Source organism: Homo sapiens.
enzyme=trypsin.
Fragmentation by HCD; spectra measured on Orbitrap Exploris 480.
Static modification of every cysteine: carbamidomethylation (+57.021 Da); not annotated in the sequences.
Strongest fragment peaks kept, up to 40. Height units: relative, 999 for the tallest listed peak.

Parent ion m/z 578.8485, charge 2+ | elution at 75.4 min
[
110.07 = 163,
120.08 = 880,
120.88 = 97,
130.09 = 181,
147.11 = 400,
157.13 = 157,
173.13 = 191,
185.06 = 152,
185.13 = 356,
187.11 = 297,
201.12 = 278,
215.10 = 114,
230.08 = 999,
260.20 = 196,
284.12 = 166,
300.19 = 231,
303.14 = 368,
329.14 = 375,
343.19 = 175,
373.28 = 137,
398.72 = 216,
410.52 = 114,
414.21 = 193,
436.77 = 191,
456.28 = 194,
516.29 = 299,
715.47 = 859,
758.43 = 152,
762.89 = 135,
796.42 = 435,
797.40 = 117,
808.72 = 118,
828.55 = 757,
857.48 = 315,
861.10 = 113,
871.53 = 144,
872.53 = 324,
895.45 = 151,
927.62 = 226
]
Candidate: DNVLTQIILK
Match confidence: 99%
Alternative assignments: none found
Calculated mass: 1155.6863 Da
Mass error: -3.3 ppm
Protein match: Kynurenine formamidase (AFMID, Q63HM1)
Residues: 290-299
Species: Homo sapiens
Neutral mass: 1155.682 Da
Fragment assignments:
| m/z | ion |
|---|---|
| 130.09 | y1-NH3 |
| 147.11 | y1 |
| 230.08 | b2 |
| 260.20 | y2 |
| 329.14 | b3 |
| 343.19 | int LTQ |
| 373.28 | y3 |
| 456.28 | int LTQI |
| 715.47 | y6 |
| 828.55 | y7 |
| 927.62 | y8 |